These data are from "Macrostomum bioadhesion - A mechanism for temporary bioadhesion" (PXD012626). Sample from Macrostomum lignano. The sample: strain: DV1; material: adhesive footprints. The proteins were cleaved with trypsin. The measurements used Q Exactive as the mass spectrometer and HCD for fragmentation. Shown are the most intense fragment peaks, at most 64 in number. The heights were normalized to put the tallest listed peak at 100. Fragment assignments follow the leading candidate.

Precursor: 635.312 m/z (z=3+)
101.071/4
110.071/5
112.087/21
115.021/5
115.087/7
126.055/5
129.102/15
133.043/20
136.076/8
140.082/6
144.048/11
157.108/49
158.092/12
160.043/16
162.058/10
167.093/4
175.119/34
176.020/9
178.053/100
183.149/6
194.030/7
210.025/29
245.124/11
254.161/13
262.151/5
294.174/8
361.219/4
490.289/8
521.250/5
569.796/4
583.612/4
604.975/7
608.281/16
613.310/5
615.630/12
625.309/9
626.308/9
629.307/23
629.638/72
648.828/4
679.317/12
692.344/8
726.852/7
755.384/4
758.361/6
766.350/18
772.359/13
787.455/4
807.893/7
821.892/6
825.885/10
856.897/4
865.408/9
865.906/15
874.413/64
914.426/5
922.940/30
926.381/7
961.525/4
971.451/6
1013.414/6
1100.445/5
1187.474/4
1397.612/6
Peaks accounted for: precursor-NH3(3+) (629.638) | y16(2+) (874.413) | y1-H2O (157.108) | y1 (175.119) | precursor-H2O(3+) (629.307) | Imm-R-NH3 (112.087) | Imm-C(cam) (133.043) | y7 (766.350) | y5 (608.281) | y16-NH3(2+) (865.906) | b2 (254.161) | b14(2+) (772.359) | y1-NH3 (158.092) | y6 (679.317) | y2-NH3 (245.124) | y15(2+) (825.885) | b16(2+) (865.408) | b13(2+) (692.344) | b4-NH3 (490.289) | b5-NH3(2+) (294.174) | y8 (926.381) | y9 (1013.414) | b15(2+) (821.892) | y13 (1397.612) | y4 (521.250) | y2 (262.151) | y10 (1100.445) | b11(2+) (613.310) | b10(2+) (569.796) | b12(2+) (648.828) | y11 (1187.474) | b16-NH3(2+) (856.897) | b7-NH3 (787.455) | b9-NH3 (961.525) | y3 (361.219)
Peptide: RPPRPLSSSC[+57.0215]SASC[+57.0215]VSR (high, 99%)
Calculated mass: 1902.9152 Da
Observed mass: 1902.914 Da